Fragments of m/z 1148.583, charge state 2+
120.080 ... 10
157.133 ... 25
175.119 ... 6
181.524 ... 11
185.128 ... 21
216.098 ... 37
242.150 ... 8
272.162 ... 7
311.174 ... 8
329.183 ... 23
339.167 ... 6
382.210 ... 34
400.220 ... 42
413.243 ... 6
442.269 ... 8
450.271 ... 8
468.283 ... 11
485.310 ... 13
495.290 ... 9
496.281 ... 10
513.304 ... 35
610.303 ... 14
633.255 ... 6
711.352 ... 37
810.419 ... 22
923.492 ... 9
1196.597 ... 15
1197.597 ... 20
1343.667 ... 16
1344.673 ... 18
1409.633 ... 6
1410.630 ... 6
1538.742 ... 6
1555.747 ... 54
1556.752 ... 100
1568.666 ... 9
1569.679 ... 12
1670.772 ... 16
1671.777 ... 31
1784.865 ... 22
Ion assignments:
  450.271 y4
  610.303 y5
  711.352 y6
  810.419 y7
  1196.597 y11
  1343.667 y12
  1555.747 y14
  1670.772 y15
  185.128 b2
  272.162 b3
  400.220 b4
  513.304 b5
  382.210 b4-H2O
  495.290 b5-H2O
  496.281 b5-NH3
  157.133 a2
  485.310 a5
  216.098 int. SQ
  242.150 int. QI
  311.174 int. LSQ-H2O
  329.183 int. LSQ
  442.269 int. LSQI
  633.255 int. PDFGTD
  120.080 Imm-F
  1197.597 y11 M+1
  1344.673 y12 M+1
  1556.752 y14 M+1
  1671.777 y15 M+1
Candidate: ALSQIIDPDFGTDIVTC(cam)GFVK (0.99)
Mods: carbamidomethylation on C17; Matched intensity: 86%; Bonds covered: 12 of 20; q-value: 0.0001; Measured neutral mass: 2295.151 Da

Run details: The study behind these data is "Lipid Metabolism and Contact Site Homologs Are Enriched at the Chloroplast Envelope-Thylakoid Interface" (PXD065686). The sample material stems from Lathyrus oleraceus. Proteins were cut into peptides with trypsin. Mass spectrometer: Orbitrap Eclipse.